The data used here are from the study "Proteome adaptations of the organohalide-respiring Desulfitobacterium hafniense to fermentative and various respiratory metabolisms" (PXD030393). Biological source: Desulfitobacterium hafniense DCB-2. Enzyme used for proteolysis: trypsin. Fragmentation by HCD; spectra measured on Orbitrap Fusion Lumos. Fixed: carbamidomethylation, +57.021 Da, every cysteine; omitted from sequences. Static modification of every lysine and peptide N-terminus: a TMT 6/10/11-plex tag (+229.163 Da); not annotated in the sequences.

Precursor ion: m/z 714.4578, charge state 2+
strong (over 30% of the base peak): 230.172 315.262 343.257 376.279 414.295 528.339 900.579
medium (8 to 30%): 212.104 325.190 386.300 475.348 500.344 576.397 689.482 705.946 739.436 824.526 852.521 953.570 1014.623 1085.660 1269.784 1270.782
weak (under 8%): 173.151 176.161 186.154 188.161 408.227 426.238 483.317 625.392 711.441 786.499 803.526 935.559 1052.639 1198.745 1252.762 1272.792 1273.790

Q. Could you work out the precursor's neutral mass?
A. 1426.901 Da. Working: subtract the proton mass 1.00728 from the m/z, then multiply by 2.

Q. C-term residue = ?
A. Lysine, symbol K.

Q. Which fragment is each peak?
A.
- 230.17: whole tag
- 528.34: b3
- 343.26: b1
- 900.58: y6
- 414.30: b2
- 376.28: y1
- 315.26: a1
- 576.40: y3
- 475.35: y2
- 739.44: b5
- 212.10: internal-NP
- 500.34: a3
- 689.48: y4
- 852.52: b6
- 386.30: a2
- 953.57: b7
- 1085.66: y8
- 325.19: internal-PNL
- 1014.62: y7
- 824.53: a6
- 705.95: precursor-NH3²⁺
- 803.53: y5
- 625.39: b4
- 426.24: internal-PNLT
- 711.44: a5
- 1052.64: b8
- 935.56: b7-H2O
- 786.50: y5-NH3

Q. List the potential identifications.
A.
1) LANPNLTVK: 99%

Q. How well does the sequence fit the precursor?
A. The mass error is +6.8 ppm, as the calculated m/z is 714.4529.

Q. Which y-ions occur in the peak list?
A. y1, y2, y3, y4, y5, y6, y7 and y8.